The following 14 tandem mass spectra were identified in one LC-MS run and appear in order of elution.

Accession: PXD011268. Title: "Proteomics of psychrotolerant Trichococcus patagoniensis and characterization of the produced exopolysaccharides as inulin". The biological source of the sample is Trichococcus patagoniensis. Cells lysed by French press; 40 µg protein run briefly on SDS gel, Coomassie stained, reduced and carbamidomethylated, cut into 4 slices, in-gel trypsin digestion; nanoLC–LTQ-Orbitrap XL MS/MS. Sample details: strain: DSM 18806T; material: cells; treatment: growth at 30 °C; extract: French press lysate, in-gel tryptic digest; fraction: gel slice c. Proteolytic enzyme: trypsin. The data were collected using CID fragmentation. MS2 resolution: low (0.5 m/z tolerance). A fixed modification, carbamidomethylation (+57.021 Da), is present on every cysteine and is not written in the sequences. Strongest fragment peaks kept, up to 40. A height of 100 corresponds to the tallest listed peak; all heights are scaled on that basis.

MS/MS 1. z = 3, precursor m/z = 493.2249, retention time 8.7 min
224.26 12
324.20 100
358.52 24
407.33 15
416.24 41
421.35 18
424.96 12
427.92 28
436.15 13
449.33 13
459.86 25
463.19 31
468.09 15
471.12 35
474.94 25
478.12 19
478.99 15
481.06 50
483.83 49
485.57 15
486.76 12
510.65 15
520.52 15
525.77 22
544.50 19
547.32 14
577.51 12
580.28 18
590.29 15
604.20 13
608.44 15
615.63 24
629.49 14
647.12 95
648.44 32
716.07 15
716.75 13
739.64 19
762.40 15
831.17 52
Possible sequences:
1) SKDQQEDPEVM(+15.99)R (prob. 90%)
Share of listed intensity explained: 33%
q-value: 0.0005
Protein's organism: Trichococcus patagoniensis
What each peak is: 647.12 y5, 324.20 y5++, 716.07 b6, 358.52 b6++, 831.17 b7, 416.24 b7++

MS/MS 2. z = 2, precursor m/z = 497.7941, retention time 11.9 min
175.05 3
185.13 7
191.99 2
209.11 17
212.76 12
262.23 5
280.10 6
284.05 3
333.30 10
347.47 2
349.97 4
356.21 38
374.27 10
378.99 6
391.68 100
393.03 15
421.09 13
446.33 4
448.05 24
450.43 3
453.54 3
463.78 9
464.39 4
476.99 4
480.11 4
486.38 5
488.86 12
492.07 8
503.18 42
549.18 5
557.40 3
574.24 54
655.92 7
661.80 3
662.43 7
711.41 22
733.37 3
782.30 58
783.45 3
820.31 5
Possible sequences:
1) VIAHAGIASR (prob. 99%)
Share of listed intensity explained: 83%
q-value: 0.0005
Protein's organism: Trichococcus patagoniensis
What each peak is: 175.05 y1, 262.23 y2, 333.30 y3, 446.33 y4, 503.18 y5, 574.24 y6, 711.41 y7, 356.21 y7++, 782.30 y8, 391.68 y8++, 448.05 y9++, 212.76 b2, 284.05 b3, 421.09 b4, 492.07 b5, 549.18 b6, 662.43 b7, 733.37 b8, 820.31 b9, 185.13 a2, 393.03 a4, 488.86 p-H2O++, 783.45 y8 iso1

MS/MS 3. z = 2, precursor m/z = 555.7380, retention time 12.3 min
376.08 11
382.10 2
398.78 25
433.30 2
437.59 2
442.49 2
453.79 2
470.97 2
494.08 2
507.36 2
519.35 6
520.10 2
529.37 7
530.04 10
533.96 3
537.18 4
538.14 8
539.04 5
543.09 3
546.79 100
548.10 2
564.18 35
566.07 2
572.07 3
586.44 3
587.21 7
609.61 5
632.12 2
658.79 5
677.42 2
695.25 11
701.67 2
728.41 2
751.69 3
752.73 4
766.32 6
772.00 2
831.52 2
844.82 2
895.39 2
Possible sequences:
1) QSEAMGMNSR (prob. 99%)
Share of listed intensity explained: 60%
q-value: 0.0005
Protein's organism: Trichococcus patagoniensis
What each peak is: 376.08 y3, 564.18 y5, 695.25 y6, 766.32 y7, 530.04 b5-NH3, 587.21 b6-NH3, 546.79 p-H2O++

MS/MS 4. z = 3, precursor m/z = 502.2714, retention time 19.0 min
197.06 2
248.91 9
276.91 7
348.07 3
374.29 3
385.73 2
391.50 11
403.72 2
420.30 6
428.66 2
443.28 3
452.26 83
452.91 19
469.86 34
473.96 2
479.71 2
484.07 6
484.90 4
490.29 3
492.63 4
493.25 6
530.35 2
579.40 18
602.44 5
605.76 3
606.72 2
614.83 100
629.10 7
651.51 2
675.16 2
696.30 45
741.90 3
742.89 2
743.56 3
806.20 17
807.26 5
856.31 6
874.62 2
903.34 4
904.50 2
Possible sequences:
1) IYAPTEKEIQNAK (prob. 90%)
Share of listed intensity explained: 40%
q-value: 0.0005
Protein's organism: Trichococcus patagoniensis
What each peak is: 579.40 y10++, 614.83 y11++, 696.30 y12++, 348.07 b3, 675.16 b6, 443.28 y4-NH3, 248.91 a2

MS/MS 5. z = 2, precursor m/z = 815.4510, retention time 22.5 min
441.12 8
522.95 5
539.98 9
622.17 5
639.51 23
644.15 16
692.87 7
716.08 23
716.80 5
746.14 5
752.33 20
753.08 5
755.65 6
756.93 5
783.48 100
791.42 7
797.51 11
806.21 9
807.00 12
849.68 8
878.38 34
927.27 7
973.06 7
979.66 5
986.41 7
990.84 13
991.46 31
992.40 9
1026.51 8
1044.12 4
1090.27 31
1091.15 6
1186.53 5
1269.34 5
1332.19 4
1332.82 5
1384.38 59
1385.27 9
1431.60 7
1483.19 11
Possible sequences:
1) VVVNKVLSM(+15.99)GPEDVK (prob. 99%)
Share of listed intensity explained: 58%
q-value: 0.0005
Protein's organism: Trichococcus patagoniensis
What each peak is: 644.15 y6, 878.38 y8, 991.46 y9, 1090.27 y10, 1431.60 y13, 716.08 y13++, 539.98 b5, 639.51 b6, 752.33 b7, 986.41 b9, 1269.34 b12, 1384.38 b13, 692.87 b13++, 756.93 y14-H2O++, 622.17 b6-NH3, 1026.51 b10-NH3, 806.21 p-H2O++, 992.40 y9 iso1, 1091.15 y10 iso1, 1385.27 b13 iso1

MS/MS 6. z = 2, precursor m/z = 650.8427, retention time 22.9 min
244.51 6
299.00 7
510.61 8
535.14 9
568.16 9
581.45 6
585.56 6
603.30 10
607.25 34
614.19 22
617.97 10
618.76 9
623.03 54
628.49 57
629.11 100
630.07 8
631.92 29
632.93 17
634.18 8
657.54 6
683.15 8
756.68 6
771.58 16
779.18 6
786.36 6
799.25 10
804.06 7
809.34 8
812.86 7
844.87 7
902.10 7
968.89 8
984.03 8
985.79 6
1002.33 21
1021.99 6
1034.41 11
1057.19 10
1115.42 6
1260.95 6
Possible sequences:
1) NAISETIQAEPK (prob. 90%)
Share of listed intensity explained: 9%
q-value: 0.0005
Protein's organism: Trichococcus patagoniensis
What each peak is: 786.36 y7, 1002.33 y9, 1115.42 y10, 299.00 b3, 1057.19 b10

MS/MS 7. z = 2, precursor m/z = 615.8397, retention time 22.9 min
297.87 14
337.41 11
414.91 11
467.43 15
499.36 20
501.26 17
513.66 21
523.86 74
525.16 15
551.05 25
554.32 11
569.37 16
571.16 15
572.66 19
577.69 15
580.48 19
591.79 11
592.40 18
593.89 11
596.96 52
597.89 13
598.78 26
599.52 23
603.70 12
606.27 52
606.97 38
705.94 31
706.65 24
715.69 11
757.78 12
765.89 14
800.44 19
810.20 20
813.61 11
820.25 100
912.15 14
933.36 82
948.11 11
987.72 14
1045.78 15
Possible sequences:
1) IALLNNGSEATK (prob. 99%)
Share of listed intensity explained: 41%
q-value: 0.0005
Protein's organism: Trichococcus patagoniensis
What each peak is: 592.40 y6, 705.94 y7, 820.25 y8, 933.36 y9, 467.43 y9++, 523.86 y10++, 297.87 b3, 525.16 b5, 606.97 p-H2O++

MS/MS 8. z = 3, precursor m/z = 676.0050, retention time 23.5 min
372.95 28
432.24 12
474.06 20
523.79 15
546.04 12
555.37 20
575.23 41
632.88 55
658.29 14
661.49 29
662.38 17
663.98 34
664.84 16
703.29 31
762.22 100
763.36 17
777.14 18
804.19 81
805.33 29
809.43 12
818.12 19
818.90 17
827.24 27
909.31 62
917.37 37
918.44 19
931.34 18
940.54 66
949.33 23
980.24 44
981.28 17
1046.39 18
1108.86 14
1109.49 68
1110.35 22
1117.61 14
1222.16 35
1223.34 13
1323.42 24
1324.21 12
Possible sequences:
1) RNMTGSDFAEITKTTPEK (prob. 99%)
Share of listed intensity explained: 80%
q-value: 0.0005
Protein's organism: Trichococcus patagoniensis
What each peak is: 372.95 y3, 474.06 y4, 575.23 y5, 703.29 y6, 804.19 y7, 917.37 y8, 1046.39 y9, 523.79 y9++, 1117.61 y10, 632.88 y11++, 909.31 b8, 980.24 b9, 1109.49 b10, 555.37 b10++, 1222.16 b11, 1323.42 b12, 777.14 b14++, 827.24 b15++, 940.54 b17++, 931.34 b17-H2O++, 546.04 b10-H2O++ or b15-H2O+++, 762.22 b7 or y14++, 805.33 y7 iso1, 918.44 y8 iso1, 981.28 b9 iso1, 1110.35 b10 iso1, 1223.34 b11 iso1

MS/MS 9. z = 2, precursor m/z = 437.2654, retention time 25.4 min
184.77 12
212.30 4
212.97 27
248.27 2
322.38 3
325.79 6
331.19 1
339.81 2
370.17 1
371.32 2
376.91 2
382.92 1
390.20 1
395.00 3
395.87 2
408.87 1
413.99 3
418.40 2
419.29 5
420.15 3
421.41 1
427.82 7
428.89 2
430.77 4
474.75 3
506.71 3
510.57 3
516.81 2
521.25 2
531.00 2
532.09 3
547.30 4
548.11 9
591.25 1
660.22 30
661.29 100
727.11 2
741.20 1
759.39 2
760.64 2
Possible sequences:
1) IVLGGGVMK (prob. 99%)
Share of listed intensity explained: 55%
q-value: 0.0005
Protein's organism: Trichococcus patagoniensis
What each peak is: 548.11 y6, 661.29 y7, 212.97 b2, 184.77 a2

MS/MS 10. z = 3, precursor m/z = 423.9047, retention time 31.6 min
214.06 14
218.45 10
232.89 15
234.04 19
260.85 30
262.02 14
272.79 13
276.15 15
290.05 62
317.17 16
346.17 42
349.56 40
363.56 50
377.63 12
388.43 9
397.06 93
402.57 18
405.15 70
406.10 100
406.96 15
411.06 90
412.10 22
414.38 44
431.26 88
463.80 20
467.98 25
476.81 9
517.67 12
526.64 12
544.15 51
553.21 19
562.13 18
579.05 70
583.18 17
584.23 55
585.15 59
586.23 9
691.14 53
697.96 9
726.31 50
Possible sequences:
1) VHNIDFLNVAK (prob. 99%)
Share of listed intensity explained: 40%
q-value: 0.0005
Protein's organism: Trichococcus patagoniensis
What each peak is: 317.17 y3, 431.26 y4, 544.15 y5, 272.79 y5++, 691.14 y6, 346.17 y6++, 579.05 b5, 290.05 b5++, 726.31 b6, 363.56 b6++, 526.64 b9++, 562.13 b10++, 553.21 b10-H2O++, 517.67 b9-H2O++ or y9++

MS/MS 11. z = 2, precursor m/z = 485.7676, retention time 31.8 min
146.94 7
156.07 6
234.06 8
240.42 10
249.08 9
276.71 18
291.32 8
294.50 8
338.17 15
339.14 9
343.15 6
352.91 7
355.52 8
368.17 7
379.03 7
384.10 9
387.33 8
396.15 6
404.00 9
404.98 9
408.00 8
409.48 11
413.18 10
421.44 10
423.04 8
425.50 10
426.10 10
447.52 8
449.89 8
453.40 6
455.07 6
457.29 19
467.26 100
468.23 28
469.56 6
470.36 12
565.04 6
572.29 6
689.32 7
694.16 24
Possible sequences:
1) LYEASLFK (prob. 90%)
Share of listed intensity explained: 10%
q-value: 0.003
Protein's organism: Trichococcus patagoniensis
What each peak is: 146.94 y1, 565.04 y5, 694.16 y6, 249.08 a2

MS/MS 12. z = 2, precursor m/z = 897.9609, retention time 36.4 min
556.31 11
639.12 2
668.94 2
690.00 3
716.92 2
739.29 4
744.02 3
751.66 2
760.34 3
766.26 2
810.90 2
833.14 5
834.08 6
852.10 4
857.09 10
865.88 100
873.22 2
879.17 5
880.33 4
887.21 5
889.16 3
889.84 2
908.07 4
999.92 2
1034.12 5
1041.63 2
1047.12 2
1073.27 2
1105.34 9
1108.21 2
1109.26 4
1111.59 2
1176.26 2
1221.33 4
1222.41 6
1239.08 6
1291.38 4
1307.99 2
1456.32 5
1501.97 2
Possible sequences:
1) M(+15.99)QNGGWAFAM(+15.99)IPAIKK (prob. 90%)
Share of listed intensity explained: 26%
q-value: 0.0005
Protein's organism: Trichococcus patagoniensis
What each peak is: 556.31 y5, 887.21 y8, 1105.34 y10, 1291.38 y11, 760.34 y14++, 690.00 b6, 908.07 b8, 1239.08 b11, 744.02 b7-NH3, 1108.21 b10-H2O, 1109.26 b10-NH3, 1221.33 b11-H2O, 1222.41 b11-NH3

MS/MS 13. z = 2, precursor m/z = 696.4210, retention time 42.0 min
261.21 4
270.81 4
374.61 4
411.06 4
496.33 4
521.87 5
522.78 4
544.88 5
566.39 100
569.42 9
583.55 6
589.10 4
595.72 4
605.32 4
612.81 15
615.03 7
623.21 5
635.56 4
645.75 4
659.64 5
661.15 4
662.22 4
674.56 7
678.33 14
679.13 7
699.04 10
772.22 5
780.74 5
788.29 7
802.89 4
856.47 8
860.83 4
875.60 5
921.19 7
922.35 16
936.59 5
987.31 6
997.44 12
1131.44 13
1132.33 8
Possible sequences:
1) FLPLYGLALKEK (prob. 90%)
Share of listed intensity explained: 34%
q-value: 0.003
Protein's organism: Trichococcus patagoniensis
What each peak is: 1131.44 y10, 566.39 y10++, 1132.33 y10 iso1

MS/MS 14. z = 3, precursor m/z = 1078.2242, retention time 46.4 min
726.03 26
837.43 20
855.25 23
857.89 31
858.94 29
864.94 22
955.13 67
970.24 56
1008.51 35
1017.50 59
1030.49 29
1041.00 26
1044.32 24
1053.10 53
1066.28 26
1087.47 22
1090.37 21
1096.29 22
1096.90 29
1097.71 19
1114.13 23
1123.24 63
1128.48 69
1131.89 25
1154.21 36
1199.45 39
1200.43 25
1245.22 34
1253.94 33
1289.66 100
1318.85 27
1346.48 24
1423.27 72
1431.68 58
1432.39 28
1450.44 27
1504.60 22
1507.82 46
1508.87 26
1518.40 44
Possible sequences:
1) AALDPESELLNDHLPIGTFASADEAPAVAVAK (prob. 99%)
Share of listed intensity explained: 68%
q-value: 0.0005
Protein's organism: Trichococcus patagoniensis
What each peak is: 855.25 y9, 970.24 y10, 1128.48 y12, 1199.45 y13, 1346.48 y14, 1504.60 y16, 857.89 y18++, 1154.21 y23++, 1318.85 y26++, 1431.68 y28++, 1518.40 b14, 864.94 b16++, 1017.50 b19++, 1053.10 b20++, 1096.29 b21++, 1131.89 b22++, 1253.94 b24++, 1289.66 b25++, 1423.27 b28++, 1507.82 b30++, 1008.51 b19-H2O++, 1087.47 b21-H2O++, 726.03 y8 or y22-H2O+++, 1044.32 b20-NH3++ or b20-H2O++, 1200.43 y13 iso1